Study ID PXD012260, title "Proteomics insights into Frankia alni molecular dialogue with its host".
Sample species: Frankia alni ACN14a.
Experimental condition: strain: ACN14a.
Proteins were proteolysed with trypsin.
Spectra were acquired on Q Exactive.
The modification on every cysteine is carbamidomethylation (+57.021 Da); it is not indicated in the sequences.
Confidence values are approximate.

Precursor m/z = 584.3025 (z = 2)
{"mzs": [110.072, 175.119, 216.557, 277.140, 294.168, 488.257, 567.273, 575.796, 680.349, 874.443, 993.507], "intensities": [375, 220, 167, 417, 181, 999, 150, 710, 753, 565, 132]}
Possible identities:
* HRISADQANR | 90%
Mods: none; Molecular formula: C46H78N20O16; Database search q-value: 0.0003; Order taken from the database: H1-R2, I3-D6, Q7-N9
Ions assigned: 110.072: imm(H) | 175.119: y1 | 277.140: b2-17 | 294.168: b2 | 488.257: y4 | 575.796: prec-17^2 | 680.349: b6 | 874.443: y8